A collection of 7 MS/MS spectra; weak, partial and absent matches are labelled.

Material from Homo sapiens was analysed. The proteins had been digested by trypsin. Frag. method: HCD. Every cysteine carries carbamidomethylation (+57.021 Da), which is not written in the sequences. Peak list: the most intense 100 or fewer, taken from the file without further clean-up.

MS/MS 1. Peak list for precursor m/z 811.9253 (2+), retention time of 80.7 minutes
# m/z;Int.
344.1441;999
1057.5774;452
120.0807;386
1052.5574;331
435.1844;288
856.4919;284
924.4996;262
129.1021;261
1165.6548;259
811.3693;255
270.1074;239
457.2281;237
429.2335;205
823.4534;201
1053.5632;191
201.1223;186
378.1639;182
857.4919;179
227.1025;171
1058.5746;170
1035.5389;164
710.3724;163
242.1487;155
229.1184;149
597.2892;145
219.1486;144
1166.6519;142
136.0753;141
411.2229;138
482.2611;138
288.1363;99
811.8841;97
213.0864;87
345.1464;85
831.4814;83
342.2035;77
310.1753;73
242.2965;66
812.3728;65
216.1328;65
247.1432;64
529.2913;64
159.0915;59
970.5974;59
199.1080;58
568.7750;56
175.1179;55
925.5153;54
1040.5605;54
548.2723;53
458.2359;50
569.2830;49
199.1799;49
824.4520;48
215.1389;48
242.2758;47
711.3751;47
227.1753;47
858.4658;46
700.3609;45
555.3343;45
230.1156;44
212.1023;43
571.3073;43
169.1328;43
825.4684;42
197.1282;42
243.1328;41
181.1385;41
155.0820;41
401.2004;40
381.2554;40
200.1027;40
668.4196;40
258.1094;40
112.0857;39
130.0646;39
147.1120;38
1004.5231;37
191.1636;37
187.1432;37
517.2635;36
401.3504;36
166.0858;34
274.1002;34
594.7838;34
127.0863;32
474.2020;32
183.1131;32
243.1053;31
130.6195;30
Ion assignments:
  129.1021 y1-H2O
  136.0753 imm(Y)
  147.1120 y1
  187.1432 int. TL-CO
  197.1282 int. TL-H2O
  199.1799 int. IL-CO
  201.1223 a2
  215.1389 int. TL
  227.1753 int. IL
  229.1184 b2
  242.1487 int. LQ
  310.1753 y2
  342.2035 int. DIL
  344.1441 b3
  345.1464 b3 isotope
  401.2004 int. LDAT
  411.2229 y3
  429.2335 a4
  457.2281 b4
  458.2359 b4 isotope
  482.2611 y4
  597.2892 y5
  710.3724 y6
  711.3751 y6 isotope
  823.4534 y7
  824.4520 y7 isotope
  924.4996 y8
  1035.5389 y9-NH3
  1052.5574 y9
  1053.5632 y9 isotope
  1165.6548 y10
  1166.6519 y10 isotope
First choice: IDDILQTLLDATYK selected as M+1 (90%)
Modifications: none; Protein: Lanosterol 14-alpha demethylase (CYP51A1, Q16850); Order taken from the database: I1-D2

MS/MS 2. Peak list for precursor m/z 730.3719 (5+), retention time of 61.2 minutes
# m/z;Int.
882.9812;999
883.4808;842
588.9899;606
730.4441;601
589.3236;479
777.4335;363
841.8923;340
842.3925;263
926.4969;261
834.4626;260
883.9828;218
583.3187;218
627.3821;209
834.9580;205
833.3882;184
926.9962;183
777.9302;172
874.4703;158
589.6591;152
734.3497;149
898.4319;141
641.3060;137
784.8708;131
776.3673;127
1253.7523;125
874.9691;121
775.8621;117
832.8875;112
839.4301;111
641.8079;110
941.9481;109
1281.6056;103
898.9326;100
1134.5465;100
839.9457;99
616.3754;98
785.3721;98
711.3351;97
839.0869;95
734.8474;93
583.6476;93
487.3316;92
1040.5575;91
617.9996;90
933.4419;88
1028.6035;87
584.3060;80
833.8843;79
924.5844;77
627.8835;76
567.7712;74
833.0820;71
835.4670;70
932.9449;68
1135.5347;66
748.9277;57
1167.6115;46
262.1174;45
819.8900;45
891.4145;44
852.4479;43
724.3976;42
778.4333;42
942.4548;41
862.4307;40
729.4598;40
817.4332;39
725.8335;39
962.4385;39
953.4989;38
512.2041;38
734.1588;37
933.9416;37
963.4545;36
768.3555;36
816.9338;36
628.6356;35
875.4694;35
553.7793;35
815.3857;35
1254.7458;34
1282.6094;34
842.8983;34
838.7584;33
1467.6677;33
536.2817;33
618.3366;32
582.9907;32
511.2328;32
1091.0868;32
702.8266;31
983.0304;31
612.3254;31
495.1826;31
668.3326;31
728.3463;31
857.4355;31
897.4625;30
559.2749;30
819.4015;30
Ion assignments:
  262.1174 b2
  487.3316 y4
  511.2328 b10^2
  512.2041 int. PNGGGE
  567.7712 b11^2
  588.9899 y17^3
  589.3236 y17^3 isotope
  589.6591 y17^3 2nd isotope
  616.3754 y5
  617.9996 y18^3
  618.3366 y18^3 isotope
  627.3821 y11^2
  627.8835 y11^2 isotope
  641.3060 b12^2
  641.8079 b12^2 isotope
  725.8335 b13-NH3^2
  734.3497 b13^2
  734.8474 b13^2 isotope
  748.9277 y14^2
  775.8621 b14-H2O^2
  776.3673 b14-H2O^2 isotope
  777.4335 y15^2
  777.9302 y15^2 isotope
  778.4333 y15^2 2nd isotope
  784.8708 b14^2
  785.3721 b14^2 isotope
  832.8875 b15-H2O^2
  833.3882 b15-H2O^2 isotope
  833.8843 b15-H2O^2 2nd isotope
  834.4626 y16^2
  834.9580 y16^2 isotope
  835.4670 y16^2 2nd isotope
  841.8923 b15^2
  842.3925 b15^2 isotope
  842.8983 b15^2 2nd isotope
  874.4703 y17-NH3^2
  874.9691 y17-NH3^2 isotope
  875.4694 y17-NH3^2 2nd isotope
  882.9812 y17^2
  883.4808 y17^2 isotope
  883.9828 y17^2 2nd isotope
  898.4319 b16^2
  898.9326 b16^2 isotope
  926.4969 y18^2
  926.9962 y18^2 isotope
  932.9449 b17-H2O^2
  933.4419 b17-NH3^2
  933.9416 b17-NH3^2 isotope
  941.9481 b17^2
  942.4548 b17^2 isotope
  983.0304 y19^2
  1028.6035 y9
  1134.5465 b11
  1253.7523 y11
  1254.7458 y11 isotope
  1281.6056 b12
  1282.6094 b12 isotope
First choice: FNGGGHINHSIFWTNLSPNGGGEPKGELLEAIKR selected as M+1 (90%)
Modifications: none; Protein: Superoxide dismutase [Mn], mitochondrial (SOD2, P04179); Order taken from the database: F1-N2, G3-S10, G21-E23, P24-K25, G26-L29, A31-R34

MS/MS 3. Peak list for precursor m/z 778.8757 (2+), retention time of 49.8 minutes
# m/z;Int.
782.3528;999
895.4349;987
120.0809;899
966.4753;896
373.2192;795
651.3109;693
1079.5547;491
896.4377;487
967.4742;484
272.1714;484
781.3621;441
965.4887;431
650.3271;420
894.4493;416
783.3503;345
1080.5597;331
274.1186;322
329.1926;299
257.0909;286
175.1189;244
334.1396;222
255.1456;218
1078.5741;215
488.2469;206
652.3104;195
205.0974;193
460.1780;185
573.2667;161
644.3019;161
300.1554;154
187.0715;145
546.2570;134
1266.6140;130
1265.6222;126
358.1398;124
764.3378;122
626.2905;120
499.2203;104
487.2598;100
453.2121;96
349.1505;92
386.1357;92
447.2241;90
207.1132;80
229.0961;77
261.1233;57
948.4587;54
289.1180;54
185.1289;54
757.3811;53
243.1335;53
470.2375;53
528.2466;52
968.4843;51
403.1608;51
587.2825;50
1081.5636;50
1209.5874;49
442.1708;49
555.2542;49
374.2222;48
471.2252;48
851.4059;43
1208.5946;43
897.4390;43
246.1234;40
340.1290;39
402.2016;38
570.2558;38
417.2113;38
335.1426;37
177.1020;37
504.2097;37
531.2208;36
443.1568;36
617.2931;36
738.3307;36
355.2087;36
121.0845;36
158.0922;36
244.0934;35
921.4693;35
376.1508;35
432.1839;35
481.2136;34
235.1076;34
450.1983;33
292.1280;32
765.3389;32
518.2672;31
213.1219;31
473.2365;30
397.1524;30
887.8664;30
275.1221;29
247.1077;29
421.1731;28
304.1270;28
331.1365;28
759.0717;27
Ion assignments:
  120.0809 imm(F)
  121.0845 imm(F) isotope
  158.0922 y1-NH3
  175.1189 y1
  177.1020 int. FG-CO
  185.1289 int. LA
  187.0715 int. GE
  205.0974 int. FG
  207.1132 int. SF-CO
  235.1076 int. SF
  243.1335 int. EL
  255.1456 y2-NH3
  272.1714 y2
  274.1186 b3-H2O
  275.1221 b3-H2O isotope
  292.1280 b3
  300.1554 int. GEL
  331.1365 b4-H2O
  334.1396 int. FGE
  335.1426 int. FGE isotope
  349.1505 b4
  355.2087 y3-H2O
  373.2192 y3
  374.2222 y3 isotope
  421.1731 int. SFGE
  447.2241 int. FGEL
  460.1780 b5-H2O
  470.2375 y4-H2O
  471.2252 y4-NH3
  488.2469 y4
  573.2667 b6-H2O
  644.3019 b7-H2O
  651.3109 y5
  652.3104 y5 isotope
  757.3811 b8-H2O
  764.3378 y6-H2O
  765.3389 y6-H2O isotope
  782.3528 y6
  783.3503 y6 isotope
  895.4349 y7
  896.4377 y7 isotope
  897.4390 y7 2nd isotope
  948.4587 y8-H2O
  966.4753 y8
  967.4742 y8 isotope
  968.4843 y8 2nd isotope
  1079.5547 y9
  1080.5597 y9 isotope
  1081.5636 y9 2nd isotope
  1208.5946 y10
  1209.5874 y10 isotope
  1265.6222 y11
First choice: GSFGELALMYN(+0.98)TPR (99%)
Modifications: deamidation on N11; Order taken from the database: G1-F3

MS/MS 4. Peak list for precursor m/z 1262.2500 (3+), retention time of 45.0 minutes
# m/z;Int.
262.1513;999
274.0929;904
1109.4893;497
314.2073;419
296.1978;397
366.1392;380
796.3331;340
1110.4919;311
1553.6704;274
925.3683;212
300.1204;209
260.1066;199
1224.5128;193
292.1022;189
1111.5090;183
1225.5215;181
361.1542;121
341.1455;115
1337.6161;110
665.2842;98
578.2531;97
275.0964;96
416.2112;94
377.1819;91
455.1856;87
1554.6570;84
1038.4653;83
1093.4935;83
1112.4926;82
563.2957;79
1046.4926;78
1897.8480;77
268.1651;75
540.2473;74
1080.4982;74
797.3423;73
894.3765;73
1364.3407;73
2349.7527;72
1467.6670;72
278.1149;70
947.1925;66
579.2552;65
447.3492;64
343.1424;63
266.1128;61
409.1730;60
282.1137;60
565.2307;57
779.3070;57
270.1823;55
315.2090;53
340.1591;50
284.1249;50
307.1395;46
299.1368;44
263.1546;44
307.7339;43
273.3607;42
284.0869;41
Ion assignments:
  260.1066 int. MQ
  262.1513 y2
  263.1546 y2 isotope
  296.1978 b3-H2O
  314.2073 b3
  315.2090 b3 isotope
  343.1424 int. TMQ-H2O
  361.1542 int. TMQ
  377.1819 y3
  578.2531 y5
  579.2552 y5 isotope
  665.2842 y6
  779.3070 y7-NH3
  796.3331 y7
  797.3423 y7 isotope
  925.3683 y8
  1109.4893 y10
  1110.4919 y10 isotope
  1224.5128 y11
  1225.5215 y11 isotope
  1553.6704 y14
  1897.8480 y17
First choice: LVTMQTAGNEVELENAADESKSEIDALEMSSNDSR selected as M+1 (85%)
Modifications: none; Protein: ATP-dependent translocase ABCB1 (ABCB1, P08183); Order taken from the database: L1-T3, M4-D18, E19-K21, S22-I24, A26-L27, S31-N32, S34-R35

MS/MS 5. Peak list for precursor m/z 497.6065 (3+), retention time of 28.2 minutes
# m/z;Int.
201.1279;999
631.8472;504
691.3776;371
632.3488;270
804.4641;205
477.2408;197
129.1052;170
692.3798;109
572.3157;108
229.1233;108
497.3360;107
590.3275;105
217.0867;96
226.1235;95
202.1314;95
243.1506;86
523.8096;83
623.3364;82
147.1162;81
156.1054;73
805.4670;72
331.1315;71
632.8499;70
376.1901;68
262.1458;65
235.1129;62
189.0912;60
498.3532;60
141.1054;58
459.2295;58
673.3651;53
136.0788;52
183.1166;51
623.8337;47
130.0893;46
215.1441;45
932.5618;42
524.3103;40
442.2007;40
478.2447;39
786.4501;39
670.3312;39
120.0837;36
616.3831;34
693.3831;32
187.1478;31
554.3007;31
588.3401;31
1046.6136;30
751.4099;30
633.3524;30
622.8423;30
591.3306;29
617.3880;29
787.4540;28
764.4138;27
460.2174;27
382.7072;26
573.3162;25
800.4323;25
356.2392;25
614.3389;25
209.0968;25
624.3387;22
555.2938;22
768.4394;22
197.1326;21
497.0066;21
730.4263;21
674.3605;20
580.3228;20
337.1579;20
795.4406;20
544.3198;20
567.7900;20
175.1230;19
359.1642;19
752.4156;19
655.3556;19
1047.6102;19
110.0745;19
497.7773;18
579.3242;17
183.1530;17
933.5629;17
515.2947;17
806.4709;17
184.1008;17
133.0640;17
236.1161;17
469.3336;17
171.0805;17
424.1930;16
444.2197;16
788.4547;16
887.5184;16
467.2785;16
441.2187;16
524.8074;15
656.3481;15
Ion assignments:
  376.1901 y3
  786.4501 y7-H2O
  787.4540 y7-H2O isotope
  788.4547 y7-H2O 2nd isotope
First choice: STGKANKITITNDK (60%)

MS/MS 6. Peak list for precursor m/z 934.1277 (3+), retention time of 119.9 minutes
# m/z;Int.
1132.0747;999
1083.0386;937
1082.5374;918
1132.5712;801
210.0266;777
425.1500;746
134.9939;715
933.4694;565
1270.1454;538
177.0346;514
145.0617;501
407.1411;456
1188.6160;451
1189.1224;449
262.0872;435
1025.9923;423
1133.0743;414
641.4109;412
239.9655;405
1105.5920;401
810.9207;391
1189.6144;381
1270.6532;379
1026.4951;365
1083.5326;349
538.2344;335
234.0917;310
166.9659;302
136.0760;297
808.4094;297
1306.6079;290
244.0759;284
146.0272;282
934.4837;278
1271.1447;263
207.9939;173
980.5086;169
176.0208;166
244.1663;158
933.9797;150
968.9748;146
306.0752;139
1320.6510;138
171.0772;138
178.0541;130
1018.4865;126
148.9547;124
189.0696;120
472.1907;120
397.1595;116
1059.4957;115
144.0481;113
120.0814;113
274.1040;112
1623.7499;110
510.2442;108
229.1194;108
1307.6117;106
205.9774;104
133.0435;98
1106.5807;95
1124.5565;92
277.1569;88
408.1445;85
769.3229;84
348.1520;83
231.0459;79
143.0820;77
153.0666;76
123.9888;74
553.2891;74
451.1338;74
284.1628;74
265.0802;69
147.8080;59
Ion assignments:
  120.0814 imm(F)
  133.0435 a1
  136.0760 imm(Y)
  189.0696 int. MG
  229.1194 int. LD
  234.0917 a2
  244.0759 b2-H2O
  262.0872 b2
  277.1569 int. YL
  397.1595 a3
  407.1411 b3-H2O
  408.1445 b3-H2O isotope
  425.1500 b3
  510.2442 a4
  538.2344 b4
  553.2891 y9^2
  641.4109 y5
  810.9207 y13^2
  1025.9923 y17^2
  1026.4951 y17^2 isotope
  1082.5374 y18^2
  1083.0386 y18^2 isotope
  1083.5326 y18^2 2nd isotope
  1105.5920 y9
  1132.0747 y19^2
  1132.5712 y19^2 isotope
  1133.0743 y19^2 2nd isotope
  1188.6160 y20^2
  1189.1224 y20^2 isotope
  1189.6144 y20^2 2nd isotope
  1270.1454 y21^2
  1270.6532 y21^2 isotope
  1271.1447 y21^2 2nd isotope
  1320.6510 y22^2
First choice: CTYLVLDEADRMLDMGFEPQIRK (90%)
Modifications: only the fixed ones; Protein: Probable ATP-dependent RNA helicase DDX17 (DDX17, Q92841); Order taken from the database: D7-D10, R11-D14, M15-E18, P19-K23

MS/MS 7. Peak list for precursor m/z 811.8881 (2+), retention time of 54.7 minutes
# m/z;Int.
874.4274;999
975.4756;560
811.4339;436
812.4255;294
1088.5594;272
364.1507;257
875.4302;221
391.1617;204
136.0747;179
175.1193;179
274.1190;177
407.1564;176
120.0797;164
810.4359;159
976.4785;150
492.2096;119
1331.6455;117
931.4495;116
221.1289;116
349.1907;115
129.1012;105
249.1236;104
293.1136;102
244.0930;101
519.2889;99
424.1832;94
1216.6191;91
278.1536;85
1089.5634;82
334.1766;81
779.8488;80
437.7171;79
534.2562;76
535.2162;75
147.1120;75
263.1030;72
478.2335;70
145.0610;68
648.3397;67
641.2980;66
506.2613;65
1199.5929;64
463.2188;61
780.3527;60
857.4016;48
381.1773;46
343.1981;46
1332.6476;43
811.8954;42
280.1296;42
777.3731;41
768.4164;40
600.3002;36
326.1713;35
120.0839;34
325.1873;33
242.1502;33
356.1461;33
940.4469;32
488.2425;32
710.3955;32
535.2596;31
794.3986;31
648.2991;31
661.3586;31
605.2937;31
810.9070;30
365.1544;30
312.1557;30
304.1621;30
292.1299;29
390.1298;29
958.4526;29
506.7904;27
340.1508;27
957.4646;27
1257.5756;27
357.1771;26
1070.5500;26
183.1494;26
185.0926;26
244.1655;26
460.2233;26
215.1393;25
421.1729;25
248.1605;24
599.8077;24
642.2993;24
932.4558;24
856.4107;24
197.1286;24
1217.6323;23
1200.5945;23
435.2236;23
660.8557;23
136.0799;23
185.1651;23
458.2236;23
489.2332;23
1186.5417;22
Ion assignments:
  120.0797 imm(F)
  145.0610 b1
  175.1193 y1
  197.1286 int. LT-H2O
  215.1393 int. LT
  242.1502 int. QL
  244.0930 int. DQ
  263.1030 int. FD
  274.1190 b2-H2O
  292.1299 b2
  304.1621 y2
  325.1873 int. QLT-H2O
  343.1981 int. QLT
  356.1461 int. PEE
  357.1771 int. DQL
  391.1617 int. FDQ
  407.1564 b3
  437.7171 y7^2
  458.2236 int. DQLT
  488.2425 y8^2
  519.2889 y4
  535.2162 b4
  599.8077 y10-H2O^2
  600.3002 y10-NH3^2
  648.2991 b5
  777.3731 y6
  856.4107 y7-H2O
  857.4016 y7-NH3
  874.4274 y7
  875.4302 y7 isotope
  957.4646 y8-H2O
  958.4526 y8-NH3
  975.4756 y8
  976.4785 y8 isotope
  1070.5500 y9-H2O
  1088.5594 y9
  1089.5634 y9 isotope
  1199.5929 y10-NH3
  1200.5945 y10-NH3 isotope
  1216.6191 y10
  1217.6323 y10 isotope
  1331.6455 y11
  1332.6476 y11 isotope
First choice: (+43.01)-TFDQLTPEESKER (99%)
Modifications: carbamylation on the N-terminus; Protein: Calumenin (CALU, O43852); Order taken from the database: S10-K11